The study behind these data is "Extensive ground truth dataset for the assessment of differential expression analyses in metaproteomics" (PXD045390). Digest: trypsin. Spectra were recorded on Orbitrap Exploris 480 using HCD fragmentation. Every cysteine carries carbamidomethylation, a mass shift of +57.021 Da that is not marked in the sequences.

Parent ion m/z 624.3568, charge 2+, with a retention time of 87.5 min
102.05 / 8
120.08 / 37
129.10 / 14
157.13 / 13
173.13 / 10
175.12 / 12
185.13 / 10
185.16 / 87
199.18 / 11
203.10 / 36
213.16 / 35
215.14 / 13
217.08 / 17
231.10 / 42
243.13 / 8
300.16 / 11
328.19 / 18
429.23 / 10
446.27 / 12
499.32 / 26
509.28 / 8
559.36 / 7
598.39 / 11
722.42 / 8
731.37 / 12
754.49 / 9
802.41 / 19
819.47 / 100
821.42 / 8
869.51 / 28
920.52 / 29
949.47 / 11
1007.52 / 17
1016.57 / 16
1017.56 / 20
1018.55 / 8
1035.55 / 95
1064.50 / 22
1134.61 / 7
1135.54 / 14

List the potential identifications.
LVDTPYIGTLR (99%)

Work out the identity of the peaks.
y1 = 175.12, a2 = 185.16, b2 = 213.16, internal TL = 215.14, internal DT = 217.08, b3 = 328.19, b4 = 429.23, y4 = 446.27, y5 = 559.36, y6 = 722.42, y7 = 819.47, y8 = 920.52, y9 = 1035.55, y10 = 1134.61

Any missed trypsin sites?
Missed sites: 0.